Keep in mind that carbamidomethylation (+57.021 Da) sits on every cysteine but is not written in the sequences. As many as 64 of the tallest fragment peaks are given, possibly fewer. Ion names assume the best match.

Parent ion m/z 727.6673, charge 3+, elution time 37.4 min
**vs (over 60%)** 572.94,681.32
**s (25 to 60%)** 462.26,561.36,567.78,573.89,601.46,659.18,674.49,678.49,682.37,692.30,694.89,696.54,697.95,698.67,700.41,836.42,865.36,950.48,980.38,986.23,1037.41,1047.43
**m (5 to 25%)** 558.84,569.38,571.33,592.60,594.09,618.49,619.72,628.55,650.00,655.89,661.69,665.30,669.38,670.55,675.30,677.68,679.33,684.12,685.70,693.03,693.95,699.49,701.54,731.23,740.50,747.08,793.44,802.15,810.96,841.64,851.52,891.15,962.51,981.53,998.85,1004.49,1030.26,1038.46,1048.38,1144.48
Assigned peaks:
462.26,y4+
561.36,y5+ +V
836.42,y7+ +DC
950.48,y8+ +N
1047.43,y9+ +P
1144.48,y10+ +P
572.94,y10++
601.46,y11++ +G
841.64,y15++
891.15,y16++ +V
998.85,y18++ +TD
865.36,b8+
980.38,b9+ +D
1037.41,b10+ +G
567.78,b11++ +P
810.96,b15++
558.84,b11-H2O++
851.52,b16-H2O++
981.53,b9+ isotope
1038.46,b10+ isotope
1048.38,y9+ isotope
Assignment: SPTDVHEVDGPPNDCVSTVR
Reliability: 0.99
Chemical formula: C89H141N27O35S | Monoisotopic mass: 2179.9804 Da | Mass error: -0.2 ppm | Explained intensity: 41% | Protein's organism: Trypanosoma cruzi

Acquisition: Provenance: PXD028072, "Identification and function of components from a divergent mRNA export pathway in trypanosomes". The biological material was derived from Trypanosoma cruzi Dm28c. Recorded for this sample: strain: Dm28c; genotype: wild type. Proteins were cut into peptides with trypsin. Measured on LTQ Orbitrap XL ETD. MS2 resolution: low (0.5 m/z tolerance).